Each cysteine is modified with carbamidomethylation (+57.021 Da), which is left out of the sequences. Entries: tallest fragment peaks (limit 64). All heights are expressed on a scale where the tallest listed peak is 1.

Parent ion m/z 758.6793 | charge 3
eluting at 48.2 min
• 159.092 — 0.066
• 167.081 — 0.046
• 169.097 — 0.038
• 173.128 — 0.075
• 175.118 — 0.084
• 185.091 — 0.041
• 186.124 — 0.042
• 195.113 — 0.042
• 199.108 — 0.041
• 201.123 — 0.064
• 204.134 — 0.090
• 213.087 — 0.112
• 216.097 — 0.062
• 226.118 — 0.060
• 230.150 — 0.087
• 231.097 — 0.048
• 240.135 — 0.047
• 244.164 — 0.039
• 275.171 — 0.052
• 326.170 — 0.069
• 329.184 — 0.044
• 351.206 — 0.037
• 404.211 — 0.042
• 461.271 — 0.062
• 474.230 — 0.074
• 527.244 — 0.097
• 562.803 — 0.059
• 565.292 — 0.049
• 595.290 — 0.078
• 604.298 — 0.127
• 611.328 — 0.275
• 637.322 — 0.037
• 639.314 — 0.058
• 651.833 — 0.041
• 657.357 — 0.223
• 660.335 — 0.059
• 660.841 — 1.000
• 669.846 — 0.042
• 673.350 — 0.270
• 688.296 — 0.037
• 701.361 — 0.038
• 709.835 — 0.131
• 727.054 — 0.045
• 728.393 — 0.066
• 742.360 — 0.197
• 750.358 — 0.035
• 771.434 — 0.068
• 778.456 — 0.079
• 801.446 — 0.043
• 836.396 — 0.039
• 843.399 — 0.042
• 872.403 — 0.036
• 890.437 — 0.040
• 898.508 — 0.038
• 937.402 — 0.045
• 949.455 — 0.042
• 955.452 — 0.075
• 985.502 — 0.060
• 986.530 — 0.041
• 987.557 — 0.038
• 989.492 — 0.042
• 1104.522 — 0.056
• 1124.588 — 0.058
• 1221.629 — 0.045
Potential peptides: {"SQGGGDSVSPT[Phospho]PPEGLAPGVEAGK": "65%", "SQGGGDSVS[Phospho]PTPPEGLAPGVEAGK": "30%"}
Taxon: Mus musculus
Measured neutral mass: 2273.016 Da
Annotated peaks (first sequence): y2-18 = 186.12 | y2 = 204.13 | b2 = 216.10 | internal-APG = 226.12 | y3 = 275.17 | y7^2 = 329.18 | y4 = 404.21 | y12^2 = 562.80 | y13^2 = 611.33 | y7 = 657.36 | b8 = 688.30 | y15-98^2 = 701.36 | y8 = 728.39 | y15^2 = 750.36 | y17^2 = 843.40 | y10 = 898.51 | y12 = 1124.59 | y13 = 1221.63

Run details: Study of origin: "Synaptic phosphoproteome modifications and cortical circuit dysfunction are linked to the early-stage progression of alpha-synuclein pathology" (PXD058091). Sampled organism(s): Mus musculus. enzyme=trypsin. These are HCD spectra acquired on Orbitrap Fusion Lumos.